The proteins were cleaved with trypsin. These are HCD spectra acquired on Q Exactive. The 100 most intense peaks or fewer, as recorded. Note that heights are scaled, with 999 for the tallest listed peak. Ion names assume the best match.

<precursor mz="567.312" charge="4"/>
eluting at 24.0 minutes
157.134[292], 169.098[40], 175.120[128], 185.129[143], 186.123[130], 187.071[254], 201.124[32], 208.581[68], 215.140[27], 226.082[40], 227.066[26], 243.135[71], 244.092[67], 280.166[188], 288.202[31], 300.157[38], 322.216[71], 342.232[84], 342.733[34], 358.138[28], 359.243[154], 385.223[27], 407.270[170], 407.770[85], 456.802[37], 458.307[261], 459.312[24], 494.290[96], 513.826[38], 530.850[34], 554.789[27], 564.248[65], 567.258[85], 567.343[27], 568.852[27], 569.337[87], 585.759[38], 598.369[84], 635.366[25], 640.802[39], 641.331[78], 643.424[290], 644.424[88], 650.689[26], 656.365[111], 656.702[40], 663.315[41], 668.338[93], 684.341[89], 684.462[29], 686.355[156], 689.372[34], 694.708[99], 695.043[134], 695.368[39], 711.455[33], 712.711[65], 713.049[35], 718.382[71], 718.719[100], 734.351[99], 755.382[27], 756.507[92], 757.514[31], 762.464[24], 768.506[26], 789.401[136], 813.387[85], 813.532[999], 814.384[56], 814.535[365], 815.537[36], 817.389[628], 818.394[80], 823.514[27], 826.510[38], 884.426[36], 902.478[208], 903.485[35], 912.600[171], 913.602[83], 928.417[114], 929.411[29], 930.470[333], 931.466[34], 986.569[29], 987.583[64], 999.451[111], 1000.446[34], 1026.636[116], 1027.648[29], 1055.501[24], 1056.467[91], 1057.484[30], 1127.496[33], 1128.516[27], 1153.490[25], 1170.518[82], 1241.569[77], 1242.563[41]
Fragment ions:
y1	175.120
y2	288.202
y3	359.243
y4	458.307
y5	643.424
y5++	322.216
y6	756.507
y7	813.532
y7++	407.270
y8	912.600
y8++	456.802
y9	1026.636
y9++	513.826
y11++	635.366
y17+++	656.365
y18+++	694.708
y19+++	718.382
b2	185.129
b3	300.157
b5	569.337
a2	157.134
internal AD	187.071
internal NE-H2O	226.082
internal NE	244.092
internal DQN	358.138
internal DLR	385.223
y7++ iso1	407.770
y4 iso1	459.312
y5 iso1	644.424
y17+++ iso1	656.702
y18+++ iso1	695.043
y19+++ iso1	718.719
y6 iso1	757.514
y7 iso1	814.535
y7 iso2	815.537
y8 iso1	913.602
y9 iso1	1027.648
Sequence: LADLRGQNEDQNVGIK[Carbamidomethyl]VALR
ID confidence: 0.90
Mods: carbamidomethylation on K16 | Calculated monoisotopic mass: 2265.2189 Da | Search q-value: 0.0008 | Order not shown by the fragments: L4-R5, G6-E9, D10-Q11